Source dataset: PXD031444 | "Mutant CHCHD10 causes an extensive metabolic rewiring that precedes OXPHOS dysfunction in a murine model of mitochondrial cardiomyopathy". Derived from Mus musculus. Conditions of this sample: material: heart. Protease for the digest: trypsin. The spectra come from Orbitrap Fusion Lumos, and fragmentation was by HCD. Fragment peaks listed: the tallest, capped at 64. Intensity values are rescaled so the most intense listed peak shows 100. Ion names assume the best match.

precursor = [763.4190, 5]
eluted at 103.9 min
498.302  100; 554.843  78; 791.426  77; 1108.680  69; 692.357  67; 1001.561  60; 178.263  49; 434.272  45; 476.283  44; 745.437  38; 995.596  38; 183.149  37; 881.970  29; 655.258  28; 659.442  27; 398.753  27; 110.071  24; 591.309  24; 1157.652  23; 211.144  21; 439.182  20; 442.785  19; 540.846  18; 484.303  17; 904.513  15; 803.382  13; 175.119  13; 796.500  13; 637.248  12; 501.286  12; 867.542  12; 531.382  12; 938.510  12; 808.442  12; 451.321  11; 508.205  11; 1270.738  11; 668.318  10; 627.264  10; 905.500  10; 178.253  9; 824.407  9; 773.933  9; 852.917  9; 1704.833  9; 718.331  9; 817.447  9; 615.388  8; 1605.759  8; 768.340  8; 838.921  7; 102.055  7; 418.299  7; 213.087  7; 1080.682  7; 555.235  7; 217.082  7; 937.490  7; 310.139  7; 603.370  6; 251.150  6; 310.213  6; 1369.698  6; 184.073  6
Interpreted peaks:
102.06  Imm-E
110.07  Imm-H
175.12  y1
183.15  int. IP-28
211.14  int. IP
217.08  int. SE
251.15  int. HL
310.21  int. VPI
398.75  b4^2
418.30  b1
434.27  b5^2
439.18  int. PPED
476.28  y4
498.30  b6^2
501.29  y9^2
531.38  b2
554.84  b7^2
591.31  y5
603.37  b8^2
655.26  int. PPEDSE
659.44  b3
692.36  y6
773.93  b11^2
791.43  y7
796.50  b4
808.44  b12-18^2
817.45  b12^2
867.54  b5
881.97  b13^2
904.51  y8
938.51  b14^2
995.60  b6
1001.56  y9
1080.68  a7
1108.68  b7
1157.65  y11
1270.74  y12
Best match: (tmtpro)-LIQHAQIPPEDSEIITNMAHLGVPIVTDSTLR
Reliability: 99%
Modified residues: a TMTpro tag on the N-terminus; Formula: C162[13C]7H279N43[15N]2O52S; Mass error: +3.1 ppm; Share of listed intensity explained: 75%; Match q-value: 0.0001; Protein match: Syntaxin-binding protein 1 (Stxbp1, O08599); Protein positions: 426-457; Taxon: Mus musculus; Measured neutral mass: 3812.059 Da; Order taken from the database: P9-D11, I15-H20, G22-V23, S29-L31